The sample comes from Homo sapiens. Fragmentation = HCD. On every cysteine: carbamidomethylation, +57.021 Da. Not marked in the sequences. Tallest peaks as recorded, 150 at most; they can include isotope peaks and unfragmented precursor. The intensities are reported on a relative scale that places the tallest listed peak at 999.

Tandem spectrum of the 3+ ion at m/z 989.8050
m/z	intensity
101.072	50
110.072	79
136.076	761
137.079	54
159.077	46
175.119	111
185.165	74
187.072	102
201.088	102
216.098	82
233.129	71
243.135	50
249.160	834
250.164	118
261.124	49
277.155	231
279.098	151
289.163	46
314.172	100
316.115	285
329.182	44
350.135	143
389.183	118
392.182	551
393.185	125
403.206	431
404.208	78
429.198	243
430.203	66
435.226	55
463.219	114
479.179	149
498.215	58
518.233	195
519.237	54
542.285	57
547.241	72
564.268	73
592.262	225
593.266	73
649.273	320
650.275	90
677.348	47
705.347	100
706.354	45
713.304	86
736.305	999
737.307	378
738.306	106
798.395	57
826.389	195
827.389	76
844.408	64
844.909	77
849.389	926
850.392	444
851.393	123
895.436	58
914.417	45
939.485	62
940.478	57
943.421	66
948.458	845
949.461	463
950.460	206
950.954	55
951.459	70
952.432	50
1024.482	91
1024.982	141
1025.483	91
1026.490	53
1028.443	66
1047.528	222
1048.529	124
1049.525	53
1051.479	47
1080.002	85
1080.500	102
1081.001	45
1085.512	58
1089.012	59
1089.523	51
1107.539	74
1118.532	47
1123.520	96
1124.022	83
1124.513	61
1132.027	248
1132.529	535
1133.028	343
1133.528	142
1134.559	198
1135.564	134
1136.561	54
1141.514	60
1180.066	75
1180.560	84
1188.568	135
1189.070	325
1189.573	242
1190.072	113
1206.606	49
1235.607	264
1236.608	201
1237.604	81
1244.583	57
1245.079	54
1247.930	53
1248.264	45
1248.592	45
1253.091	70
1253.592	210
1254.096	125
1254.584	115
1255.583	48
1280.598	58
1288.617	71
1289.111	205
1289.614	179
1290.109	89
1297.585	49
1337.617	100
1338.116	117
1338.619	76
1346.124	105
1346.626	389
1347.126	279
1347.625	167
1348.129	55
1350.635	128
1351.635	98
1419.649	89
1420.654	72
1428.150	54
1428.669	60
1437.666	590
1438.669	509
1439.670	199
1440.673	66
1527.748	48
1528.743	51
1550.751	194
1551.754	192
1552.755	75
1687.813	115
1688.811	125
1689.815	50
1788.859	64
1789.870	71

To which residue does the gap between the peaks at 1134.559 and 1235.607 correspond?
Between the peaks lies a gap of 101.048, matching threonine (T), for which the residue mass is 101.048.

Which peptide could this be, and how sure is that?
LYDAELSQMQTHISDTSVVLSMDNNR
Posterior probability: 0.99

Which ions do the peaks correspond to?
| m/z | ion |
|---|---|
| 101.072 | Imm-Q |
| 110.072 | Imm-H |
| 136.076 | Imm-Y |
| 137.079 | Imm-Y M+1 |
| 159.077 | internal DA-CO |
| 175.119 | y1 |
| 187.072 | internal DA |
| 201.088 | internal AE |
| 216.098 | internal SQ |
| 243.135 | internal EL |
| 249.160 | a2 |
| 250.164 | a2 M+1 |
| 277.155 | b2 |
| 279.098 | internal YD |
| 289.163 | y2 |
| 314.172 | internal AEL |
| 316.115 | internal DAE |
| 329.182 | internal LSQ |
| 350.135 | internal YDA |
| 392.182 | b3 |
| 393.185 | b3 M+1 |
| 403.206 | y3 |
| 404.208 | y3 M+1 |
| 429.198 | internal DAEL |
| 430.203 | internal DAEL M+1 |
| 435.226 | a4 |
| 463.219 | b4 |
| 479.179 | internal YDAE |
| 498.215 | internal MQTH |
| 518.233 | y4 |
| 519.237 | y4 M+1 |
| 564.268 | a5 |
| 592.262 | b5 |
| 593.266 | b5 M+1 |
| 649.273 | y5 |
| 650.275 | y5 M+1 |
| 677.348 | a6 |
| 705.347 | b6 |
| 706.354 | b6 M+1 |
| 736.305 | y6 |
| 737.307 | y6 M+1 |
| 738.306 | y6 M+2 |
| 844.408 | y15++ |
| 844.909 | y15++ M+1 |
| 849.389 | y7 |
| 850.392 | y7 M+1 |
| 851.393 | y7 M+2 |
| 948.458 | y8 |
| 949.461 | y8 M+1 |
| 950.460 | y8 M+2 |
| 951.459 | y8 M+3 |
| 952.432 | b17-NH3++ |
| 1024.482 | y18++ |
| 1024.982 | y18++ M+1 |
| 1025.483 | y18++ M+2 |
| 1047.528 | y9 |
| 1048.529 | y9 M+1 |
| 1049.525 | y9 M+2 |
| 1051.479 | b9 |
| 1080.002 | y19-NH3++ |
| 1080.500 | y19-NH3++ M+1 |
| 1081.001 | y19-NH3++ M+2 |
| 1107.539 | b20-H2O++ |
| 1123.520 | y20-NH3++ |
| 1124.022 | y20-NH3++ M+1 |
| 1132.027 | y20++ |
| 1132.529 | y20++ M+1 |
| 1133.028 | y20++ M+2 |
| 1133.528 | y20++ M+3 |
| 1134.559 | y10 |
| 1135.564 | y10 M+1 |
| 1136.561 | y10 M+2 |
| 1180.066 | y21-NH3++ |
| 1180.560 | y21-NH3++ M+1 |
| 1188.568 | y21++ |
| 1189.070 | y21++ M+1 |
| 1189.573 | y21++ M+2 |
| 1190.072 | y21++ M+3 |
| 1235.607 | y11 |
| 1236.608 | y11 M+1 |
| 1237.604 | y11 M+2 |
| 1244.583 | y22-NH3++ |
| 1245.079 | y22-NH3++ M+1 |
| 1253.091 | y22++ |
| 1288.617 | y23++ |
| 1289.111 | y23++ M+1 |
| 1289.614 | y23++ M+2 |
| 1290.109 | y23++ M+3 |
| 1337.617 | y24-NH3++ |
| 1338.116 | y24-NH3++ M+1 |
| 1338.619 | y24-NH3++ M+2 |
| 1346.124 | y24++ |
| 1350.635 | y12 |
| 1351.635 | y12 M+1 |
| 1419.649 | y13-H2O |
| 1420.654 | y13-H2O M+1 |
| 1437.666 | y13 |
| 1438.669 | y13 M+1 |
| 1439.670 | y13 M+2 |
| 1440.673 | y13 M+3 |
| 1550.751 | y14 |
| 1551.754 | y14 M+1 |
| 1552.755 | y14 M+2 |
| 1687.813 | y15 |
| 1688.811 | y15 M+1 |
| 1689.815 | y15 M+2 |
| 1788.859 | y16 |
| 1789.870 | y16 M+1 |

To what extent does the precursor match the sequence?
Error in ppm: +6.1 (calculated m/z 989.7989).

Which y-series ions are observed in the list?
y1, y2, y3, y4, y5, y6, y7, y8, y9, y10, y11, y12, y13, y14, y15, y16, y18, y20, y21, y22, y23 and y24.

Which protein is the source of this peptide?
Keratin, type II cytoskeletal 6A (KRT6A, P02538), residues 301 to 326 (other genes whose proteins hold it: 2).

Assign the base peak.
Peak at m/z 736.305, assigned y6: the last 6 residues (SMDNNR), charge 1+.